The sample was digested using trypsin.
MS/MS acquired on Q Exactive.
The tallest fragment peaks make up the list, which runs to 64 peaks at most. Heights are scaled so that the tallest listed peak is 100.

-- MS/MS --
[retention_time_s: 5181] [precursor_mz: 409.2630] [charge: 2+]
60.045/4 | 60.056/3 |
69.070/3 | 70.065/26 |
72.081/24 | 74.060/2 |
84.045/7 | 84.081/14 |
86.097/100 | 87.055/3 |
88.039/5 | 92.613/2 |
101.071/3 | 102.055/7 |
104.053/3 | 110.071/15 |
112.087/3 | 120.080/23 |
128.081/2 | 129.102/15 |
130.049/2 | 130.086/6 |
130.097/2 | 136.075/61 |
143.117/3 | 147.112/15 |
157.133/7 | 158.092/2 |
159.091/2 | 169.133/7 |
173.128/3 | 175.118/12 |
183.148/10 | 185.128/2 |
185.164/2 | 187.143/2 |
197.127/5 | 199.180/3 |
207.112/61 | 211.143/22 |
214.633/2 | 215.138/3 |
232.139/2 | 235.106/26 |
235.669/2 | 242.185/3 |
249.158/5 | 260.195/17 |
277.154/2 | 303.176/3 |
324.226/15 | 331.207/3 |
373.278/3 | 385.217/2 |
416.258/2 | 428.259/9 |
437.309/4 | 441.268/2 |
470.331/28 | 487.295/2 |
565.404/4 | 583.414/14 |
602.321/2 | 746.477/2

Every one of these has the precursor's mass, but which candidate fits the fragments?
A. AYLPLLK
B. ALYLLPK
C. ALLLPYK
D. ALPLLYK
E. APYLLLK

Answer: A
In terms of matched b and y ions, the counts are 8 for A, 5 for B, 3 for C, 3 for D and 4 for E.

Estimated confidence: confident, 99%
Fragment matches: y1 at 147.11, y2 at 260.20, y3 at 373.28, y4 at 470.33, y4++ at 235.67, y5 at 583.41, y6 at 746.48, b2 at 235.11, y1-H2O at 129.10, y1-NH3 at 130.09, y2-H2O at 242.19, a2 at 207.11, int LP-CO at 183.15, int LP at 211.14, int YL-CO at 249.16, int YL at 277.15, int LPL at 324.23, int LPLL at 437.31, imm P at 70.07, imm K-NH3 at 84.08, imm L/I at 86.10, imm Y at 136.08